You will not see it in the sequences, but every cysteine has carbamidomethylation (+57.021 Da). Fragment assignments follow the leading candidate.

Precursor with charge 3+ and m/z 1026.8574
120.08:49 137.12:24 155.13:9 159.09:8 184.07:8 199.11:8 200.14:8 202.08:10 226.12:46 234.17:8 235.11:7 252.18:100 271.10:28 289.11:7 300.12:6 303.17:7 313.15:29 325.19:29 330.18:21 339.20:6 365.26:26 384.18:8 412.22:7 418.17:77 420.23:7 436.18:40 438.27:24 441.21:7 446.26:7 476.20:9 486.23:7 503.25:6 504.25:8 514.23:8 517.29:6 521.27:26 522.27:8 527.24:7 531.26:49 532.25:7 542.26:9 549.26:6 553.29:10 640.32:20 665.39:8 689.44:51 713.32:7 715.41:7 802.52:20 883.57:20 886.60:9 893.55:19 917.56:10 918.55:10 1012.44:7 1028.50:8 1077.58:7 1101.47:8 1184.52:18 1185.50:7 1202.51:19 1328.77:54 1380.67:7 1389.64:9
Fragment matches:
ion	m/z
y1 +K[+8.0142]	155.13
y2 +P	252.18
y3 +I	365.26
y6 +PQV	689.44
y7 +L	802.52
y8 +D	917.56
y12	1328.77
y13^2 +T	715.41
b2 +FS	235.11
b4 +NS	436.18
b5 +I	549.26
y1-18	137.12
y2-18	234.17
b4-18	418.17
b5-18	531.26
a5	521.27
internal SN-18	184.07
internal TP	199.11
internal SN	202.08
internal PQ	226.12
internal SNS-18	271.10
internal SNS	289.11
internal PQS	313.15
internal PQV	325.19
internal IPQ	339.20
internal NSIP	412.22
internal LPQV	438.27
internal PQSQ	441.21
internal PTNVD	527.24
internal PQSQT	542.26
imm F	120.08
Leading candidate: FSNSIPQSQTGNSETATPTNVDLPQVIPK[+8.0142]
Confidence: high
Modified residues: a heavy SILAC label on K29
Molecular formula: C126[13C]6H212N34[15N]2O48
Calculated monoisotopic mass: 3077.5397 Da
Matched intensity: 71%
Bond coverage: 11 of 28
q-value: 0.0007
Source protein: 28S rRNA (cytosine(4447)-C(5))-methyltransferase (NOP2, P46087)
Location: 587-615
Measured neutral mass: 3077.550 Da
Stretches of unproven order: F1-S2, N3-S4, P6-A16, P18-V21, P24-V26

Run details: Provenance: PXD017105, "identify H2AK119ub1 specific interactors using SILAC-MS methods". Sampled organism(s): Homo sapiens. Recorded for this sample: strain: HEK293T; material: nuclear extract pull-down; extract: mononucleosome pull-down, in-gel digest; bait: H2AK119ub1 mononucleosome and unmodified H2A mononucleosome mixed. Protease: trypsin. Mass spectrometer: Q Exactive. Fragmentation method: HCD.